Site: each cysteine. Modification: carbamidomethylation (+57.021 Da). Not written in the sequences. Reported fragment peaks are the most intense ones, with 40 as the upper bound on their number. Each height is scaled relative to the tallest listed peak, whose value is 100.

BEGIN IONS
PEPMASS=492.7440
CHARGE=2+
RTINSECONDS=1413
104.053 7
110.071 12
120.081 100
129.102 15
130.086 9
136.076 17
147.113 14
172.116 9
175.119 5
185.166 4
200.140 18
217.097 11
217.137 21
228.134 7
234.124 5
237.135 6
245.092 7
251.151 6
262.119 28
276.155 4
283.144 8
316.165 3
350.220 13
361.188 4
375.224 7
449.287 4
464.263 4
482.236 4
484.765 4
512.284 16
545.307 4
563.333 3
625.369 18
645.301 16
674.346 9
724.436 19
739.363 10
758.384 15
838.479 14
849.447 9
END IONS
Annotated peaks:
  120.081 imm F
  136.076 imm Y
  175.119 y1
  283.144 a2
  545.307 y5
  674.346 y6
Suggested sequence: FYEIDAAR
Probability correct: 0.90
Could also be: nothing close
Mods: none
Matched intensity: 29%
Cleavages seen: 3 of 7
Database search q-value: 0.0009
Measured neutral mass: 983.473 Da
Probably co-isolated: FNVLHVEK [z=2] - y1 147.113, b2 262.119, y2 276.155, b3 361.188, y3 375.224, y4 512.284, y5 625.369, y6 724.436, y7 838.479

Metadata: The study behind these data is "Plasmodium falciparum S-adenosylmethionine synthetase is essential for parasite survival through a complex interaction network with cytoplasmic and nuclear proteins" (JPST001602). Sample conditions: organism: Plasmodium falciparum; strain: NF54; extract: streptavidin pull-down of biotinylated proteins; method: nanoLC-MS/MS Orbitrap Exploris 480 DDA positive mode. Enzyme used for proteolysis: trypsin. Method used for fragmentation: HCD.